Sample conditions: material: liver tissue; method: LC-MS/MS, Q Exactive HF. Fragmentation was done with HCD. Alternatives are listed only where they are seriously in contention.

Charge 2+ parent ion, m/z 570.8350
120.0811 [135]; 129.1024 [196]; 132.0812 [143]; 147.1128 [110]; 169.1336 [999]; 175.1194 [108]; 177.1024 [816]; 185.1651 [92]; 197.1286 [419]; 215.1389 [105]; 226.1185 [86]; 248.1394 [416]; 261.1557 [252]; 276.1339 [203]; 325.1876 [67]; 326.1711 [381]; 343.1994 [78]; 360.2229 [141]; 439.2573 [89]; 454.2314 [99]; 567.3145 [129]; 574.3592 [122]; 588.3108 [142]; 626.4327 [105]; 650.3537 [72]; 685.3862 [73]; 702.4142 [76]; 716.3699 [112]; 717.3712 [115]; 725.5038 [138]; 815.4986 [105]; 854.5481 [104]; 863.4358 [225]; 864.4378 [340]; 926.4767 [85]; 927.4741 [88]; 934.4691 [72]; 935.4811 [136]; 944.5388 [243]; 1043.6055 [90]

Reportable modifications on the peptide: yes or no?
No reportable modification.

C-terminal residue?
Residue: lysine (K).

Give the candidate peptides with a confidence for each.
#1 PVEIQTLVNK (0.99)

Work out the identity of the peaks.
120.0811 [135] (?); 129.1024 [196] (y1-H2O); 132.0812 [143] (?); 147.1128 [110] (y1); 169.1336 [999] (a2); 175.1194 [108] (?); 177.1024 [816] (?); 185.1651 [92] (?); 197.1286 [419] (b2); 215.1389 [105] (internal TL); 226.1185 [86] (?); 248.1394 [416] (?); 261.1557 [252] (y2); 276.1339 [203] (?); 325.1876 [67] (?); 326.1711 [381] (b3); 343.1994 [78] (y3-NH3); 360.2229 [141] (y3); 439.2573 [89] (b4); 454.2314 [99] (?); 567.3145 [129] (b5); 574.3592 [122] (y5); 588.3108 [142] (?); 626.4327 [105] (?); 650.3537 [72] (b6-H2O); 685.3862 [73] (y6-NH3); 702.4142 [76] (y6); 716.3699 [112] (?); 717.3712 [115] (?); 725.5038 [138] (?); 815.4986 [105] (y7); 854.5481 [104] (?); 863.4358 [225] (?); 864.4378 [340] (?); 926.4767 [85] (?); 927.4741 [88] (?); 934.4691 [72] (?); 935.4811 [136] (?); 944.5388 [243] (y8); 1043.6055 [90] (y9)

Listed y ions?
y1, y2, y3, y5, y6, y7, y8 and y9.

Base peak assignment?
m/z 169.1336 = a2; the first 2 residues (PV), charge 1+, minus CO.